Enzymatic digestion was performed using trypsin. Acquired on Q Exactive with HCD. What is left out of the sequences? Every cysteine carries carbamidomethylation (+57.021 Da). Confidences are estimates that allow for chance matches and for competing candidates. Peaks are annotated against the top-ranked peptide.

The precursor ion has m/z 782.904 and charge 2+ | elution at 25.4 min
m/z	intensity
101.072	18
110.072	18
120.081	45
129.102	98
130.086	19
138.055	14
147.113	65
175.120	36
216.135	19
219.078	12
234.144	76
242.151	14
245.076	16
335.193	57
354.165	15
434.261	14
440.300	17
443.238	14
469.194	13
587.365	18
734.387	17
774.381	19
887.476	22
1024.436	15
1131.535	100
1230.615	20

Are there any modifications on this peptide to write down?
Modifications to report: none.

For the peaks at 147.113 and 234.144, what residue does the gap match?
Peak-to-peak difference 87.031; matches serine (S), residue mass 87.032.

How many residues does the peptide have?
14 residues.

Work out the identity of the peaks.
147.11,y1
234.14,y2
335.19,y3
434.26,y4
440.30,b4
587.37,b5
887.48,b8
1131.54,b10
1230.62,b11
129.10,y1-18
130.09,y1-17
216.14,y2-18
774.38,prec-17(2+)
245.08,int(DE)
101.07,Q immonium
120.08,F immonium

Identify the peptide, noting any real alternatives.
RIGIFGQDEDVTSK, probability 99%

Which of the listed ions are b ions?
b4, b5, b8, b10 and b11.